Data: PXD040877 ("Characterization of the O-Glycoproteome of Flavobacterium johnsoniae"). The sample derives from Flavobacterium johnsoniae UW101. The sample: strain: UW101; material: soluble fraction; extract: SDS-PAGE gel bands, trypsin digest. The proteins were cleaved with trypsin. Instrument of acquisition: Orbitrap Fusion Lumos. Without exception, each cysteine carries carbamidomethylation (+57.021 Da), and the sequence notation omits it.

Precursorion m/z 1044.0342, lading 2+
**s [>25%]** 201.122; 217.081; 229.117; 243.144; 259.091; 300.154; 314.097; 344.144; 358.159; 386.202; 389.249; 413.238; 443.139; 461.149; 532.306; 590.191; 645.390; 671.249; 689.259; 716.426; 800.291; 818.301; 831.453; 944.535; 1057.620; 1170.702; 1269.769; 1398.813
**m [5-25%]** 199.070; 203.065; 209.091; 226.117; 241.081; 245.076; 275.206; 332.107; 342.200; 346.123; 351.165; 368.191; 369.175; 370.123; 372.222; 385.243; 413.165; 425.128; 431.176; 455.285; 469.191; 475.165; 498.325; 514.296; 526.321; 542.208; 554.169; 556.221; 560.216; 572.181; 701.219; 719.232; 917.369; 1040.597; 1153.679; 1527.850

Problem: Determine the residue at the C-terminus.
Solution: K, that is, lysine.

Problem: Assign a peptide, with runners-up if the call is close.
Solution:
#1 VEDSEEEVILLDAIE[+14.0157]NKK [0.90]

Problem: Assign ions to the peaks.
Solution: 199.070 [int SE-H2O]; 201.122 [a2]; 203.065 [int DS]; 217.081 [int SE]; 229.117 [b2]; 241.081 [int EE-H2O]; 243.144 [int NK]; 245.076 [int ED]; 259.091 [int EE]; 275.206 [y2]; 300.154 [int LDA]; 314.097 [int EDS-H2O]; 332.107 [int EDS]; 342.200 [int EVI]; 344.144 [b3]; 346.123 [int SEE]; 358.159 [int EEV]; 368.191 [int E[+14.0157]NK-H2O]; 372.222 [y3-NH3]; 386.202 [int E[+14.0157]NK]; 389.249 [y3]; 413.165 [b4-H2O]; 413.238 [int LLDA]; 431.176 [b4]; 455.285 [int EVIL]; 461.149 [int EDSE]; 475.165 [int SEEE]; 514.296 [y4-H2O]; 532.306 [y4]; 542.208 [b5-H2O]; 560.216 [b5]; 645.390 [y5]; 671.249 [b6-H2O]; 689.259 [b6]; 716.426 [y6]; 800.291 [b7-H2O]; 818.301 [b7]; 831.453 [y7]; 917.369 [b8]; 944.535 [y8]; 1040.597 [y9-NH3]; 1057.620 [y9]; 1153.679 [y10-NH3]; 1170.702 [y10]; 1269.769 [y11]; 1398.813 [y12]; 1527.850 [y13]

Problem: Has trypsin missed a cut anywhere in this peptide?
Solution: Number missed: 1, directly after K17.

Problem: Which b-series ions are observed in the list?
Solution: b2, b3, b4, b5, b6, b7 and b8.

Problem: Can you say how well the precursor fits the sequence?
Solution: The theoretical m/z is 1044.0413, which gives an error of -6.8 ppm.

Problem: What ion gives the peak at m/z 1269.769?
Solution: The peak at m/z 1269.769 belongs to y11, i.e. the last 11 residues (VILLDAIENKK), charge 1+.